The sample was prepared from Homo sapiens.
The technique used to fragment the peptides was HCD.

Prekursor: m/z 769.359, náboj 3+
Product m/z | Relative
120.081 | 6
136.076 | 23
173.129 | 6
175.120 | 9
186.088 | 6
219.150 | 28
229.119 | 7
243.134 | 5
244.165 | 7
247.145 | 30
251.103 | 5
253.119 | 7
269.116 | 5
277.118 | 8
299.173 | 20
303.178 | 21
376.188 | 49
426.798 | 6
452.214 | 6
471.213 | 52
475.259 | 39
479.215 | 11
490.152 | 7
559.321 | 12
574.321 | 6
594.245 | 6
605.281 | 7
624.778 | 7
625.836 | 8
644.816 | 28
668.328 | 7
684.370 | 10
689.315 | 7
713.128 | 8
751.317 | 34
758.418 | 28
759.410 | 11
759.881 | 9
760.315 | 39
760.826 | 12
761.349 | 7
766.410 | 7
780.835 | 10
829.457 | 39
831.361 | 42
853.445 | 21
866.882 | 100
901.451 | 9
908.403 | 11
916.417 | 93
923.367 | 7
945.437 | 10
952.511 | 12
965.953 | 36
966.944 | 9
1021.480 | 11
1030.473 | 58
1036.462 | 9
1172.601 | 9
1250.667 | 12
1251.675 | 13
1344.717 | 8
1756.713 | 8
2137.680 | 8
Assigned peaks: 120.081 -> F immonium, 175.120 -> y1, 219.150 -> a2, 229.119 -> int EV, 247.145 -> b2, 277.118 -> int FE, 303.178 -> y2, 376.188 -> b3, 475.259 -> b4, 574.321 -> b5, 780.835 -> y14^2+, 831.361 -> y15^2+, 866.882 -> y16^2+, 916.417 -> y17^2+, 965.953 -> y18^2+, 1021.480 -> y19-H2O^2+, 1030.473 -> y19^2+, 1036.462 -> y9
Suggested sequence: VFEVVATNGDTHLGGEDFDQR, 99%
Calculated mass: 2305.0611 Da
From protein: Endoplasmic reticulum chaperone BiP (HSPA5, P11021)
Residues: 241-261
Species: Homo sapiens
Observed mass: 2305.055 Da